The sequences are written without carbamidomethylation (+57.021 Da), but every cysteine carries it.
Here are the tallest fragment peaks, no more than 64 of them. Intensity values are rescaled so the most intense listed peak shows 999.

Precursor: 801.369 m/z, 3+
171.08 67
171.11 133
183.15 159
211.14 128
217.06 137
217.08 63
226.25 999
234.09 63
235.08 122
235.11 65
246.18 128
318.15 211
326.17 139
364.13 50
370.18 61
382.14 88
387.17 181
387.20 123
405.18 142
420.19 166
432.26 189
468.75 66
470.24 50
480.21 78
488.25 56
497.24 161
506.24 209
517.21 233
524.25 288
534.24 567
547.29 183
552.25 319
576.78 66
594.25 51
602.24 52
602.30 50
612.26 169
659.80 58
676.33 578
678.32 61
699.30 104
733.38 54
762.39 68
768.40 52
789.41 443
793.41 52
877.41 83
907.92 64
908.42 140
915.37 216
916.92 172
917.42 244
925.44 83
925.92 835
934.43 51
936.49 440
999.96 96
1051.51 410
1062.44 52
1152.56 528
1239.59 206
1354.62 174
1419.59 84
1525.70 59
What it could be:
1) GLM[Oxidation]SFPLDGNN[Deamidated]STDFIEDWVK [likely]
2) GLM[Oxidation]SFPLDGN[Deamidated]NSTDFIEDWVK [unlikely]
Localization is not certain.
Neutral mass: 2401.085 Da
Fragment ions (best match):
171.11	b2
183.15	internal PL-CO
211.14	internal PL
217.06	internal M[Oxidation]S-H2O
217.08	internal TD
235.08	internal M[Oxidation]S
235.11	internal SF
246.18	y2
318.15	b3
326.17	internal PLD
364.13	internal M[Oxidation]SF-H2O
382.14	internal M[Oxidation]SF
387.17	b4-H2O
405.18	b4
432.26	y3
468.75	y7++
488.25	b5-CH4SO
497.24	internal PLDGN
524.25	a5
534.24	b5-H2O
547.29	y4
552.25	b5
576.78	y9++
612.26	internal PLDGNN[Deamidated]
676.33	y5
762.39	b7
789.41	y6
877.41	b8
916.92	y16-H2O++
917.42	y16-NH3++
925.92	y16++
934.43	b9
936.49	y7
1051.51	y8
1152.56	y9
1239.59	y10
1354.62	y11

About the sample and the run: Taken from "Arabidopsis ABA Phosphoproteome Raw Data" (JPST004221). Sample: Arabidopsis thaliana. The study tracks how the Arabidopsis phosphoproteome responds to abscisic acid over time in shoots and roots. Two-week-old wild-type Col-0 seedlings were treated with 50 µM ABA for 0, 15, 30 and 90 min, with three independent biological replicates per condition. Sample details: strain: Col-0; genotype: wild type; material: shoot; treatment: abscisic acid (ABA); dose: 50 µM; time: 90 min; extract: phosphopeptide enrichment (HAMMOC). Proteins were subjected to digestion with trypsin. Fragmentation by HCD; spectra measured on Q Exactive.